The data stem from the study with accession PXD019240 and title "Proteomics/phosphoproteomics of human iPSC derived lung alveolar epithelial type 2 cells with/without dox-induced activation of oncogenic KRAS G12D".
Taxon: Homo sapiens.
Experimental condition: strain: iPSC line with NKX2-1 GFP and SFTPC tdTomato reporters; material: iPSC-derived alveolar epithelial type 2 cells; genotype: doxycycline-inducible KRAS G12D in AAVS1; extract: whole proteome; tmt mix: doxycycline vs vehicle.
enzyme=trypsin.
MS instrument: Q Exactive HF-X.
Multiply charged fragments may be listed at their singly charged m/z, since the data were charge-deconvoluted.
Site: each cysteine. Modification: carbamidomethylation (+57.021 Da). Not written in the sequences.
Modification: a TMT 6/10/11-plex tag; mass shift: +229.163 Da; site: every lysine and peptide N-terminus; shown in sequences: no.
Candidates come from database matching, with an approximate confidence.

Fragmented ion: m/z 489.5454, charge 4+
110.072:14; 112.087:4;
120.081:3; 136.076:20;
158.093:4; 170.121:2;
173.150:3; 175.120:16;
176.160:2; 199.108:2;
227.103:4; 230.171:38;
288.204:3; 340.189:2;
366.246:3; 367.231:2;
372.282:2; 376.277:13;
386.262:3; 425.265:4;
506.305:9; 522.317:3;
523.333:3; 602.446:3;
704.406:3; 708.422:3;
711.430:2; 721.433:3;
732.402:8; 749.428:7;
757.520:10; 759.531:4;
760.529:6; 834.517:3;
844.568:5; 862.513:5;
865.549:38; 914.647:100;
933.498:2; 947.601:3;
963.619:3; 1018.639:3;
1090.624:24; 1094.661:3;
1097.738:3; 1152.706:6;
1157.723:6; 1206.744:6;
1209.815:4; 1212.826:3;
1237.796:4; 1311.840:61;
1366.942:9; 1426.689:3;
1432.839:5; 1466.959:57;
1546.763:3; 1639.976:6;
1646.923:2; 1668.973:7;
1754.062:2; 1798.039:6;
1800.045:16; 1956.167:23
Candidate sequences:
* HRPELIDYGKLR [99%]
Mods: only the fixed ones
Calculated monoisotopic mass: 1954.1518 Da
Backbone bonds with an ion: 7 of 11
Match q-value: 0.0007
From protein: Alpha-actinin-1 (ACTN1, P12814)
Protein's organism: Homo sapiens
Precursor neutral mass: 1954.152 Da
Order not fixed by the main ion series: P3-E4, I6-D7, Y8-K10
Interpreted peaks: y1 +R 175.120, y2 +L 288.204, y5 +YGK 865.549, y8 +LID 1206.744, y10 +PE 1432.839, b1 +H 367.231, b2 +R 523.333, b4 +PE 749.428, b5 +L 862.513, b7 +ID 1090.624, y1-17 158.093, b2-17 506.305, b4-17 732.402, a4 721.433, a5 834.517, internal PEL 340.189, H immonium 110.072, R-17 immonium 112.087, Y immonium 136.076, whole tag 230.171